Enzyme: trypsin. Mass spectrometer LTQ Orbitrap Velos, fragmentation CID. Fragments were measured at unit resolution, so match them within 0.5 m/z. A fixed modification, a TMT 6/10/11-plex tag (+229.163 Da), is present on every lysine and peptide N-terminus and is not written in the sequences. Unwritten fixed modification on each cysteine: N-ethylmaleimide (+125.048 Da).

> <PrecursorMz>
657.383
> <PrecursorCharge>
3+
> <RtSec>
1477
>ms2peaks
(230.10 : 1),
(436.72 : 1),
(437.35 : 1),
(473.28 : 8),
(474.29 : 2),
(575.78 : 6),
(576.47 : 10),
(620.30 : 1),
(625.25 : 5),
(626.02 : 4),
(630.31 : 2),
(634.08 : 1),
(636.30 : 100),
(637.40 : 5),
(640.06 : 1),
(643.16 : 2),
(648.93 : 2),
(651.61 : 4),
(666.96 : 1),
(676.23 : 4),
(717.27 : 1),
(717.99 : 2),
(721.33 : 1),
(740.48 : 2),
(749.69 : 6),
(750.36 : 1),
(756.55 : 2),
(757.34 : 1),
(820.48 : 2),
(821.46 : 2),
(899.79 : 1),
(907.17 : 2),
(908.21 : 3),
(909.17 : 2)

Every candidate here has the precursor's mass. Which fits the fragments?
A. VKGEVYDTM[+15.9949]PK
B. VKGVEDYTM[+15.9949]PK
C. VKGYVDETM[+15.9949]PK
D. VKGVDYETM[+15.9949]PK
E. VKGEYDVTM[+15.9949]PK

Selected: E, VKGEYDVTM[+15.9949]PK. Per candidate, the matched b and y ions number 9 for A, 8 for B, 8 for C, 8 for D and 11 for E.

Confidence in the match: 99%
Annotation: 473.28 is y2; 575.78 is b6(2+); 625.25 is b7(2+); 676.23 is b8(2+); 749.69 is b9(2+); 651.61 is parent-H2O(3+); 474.29 is y2+i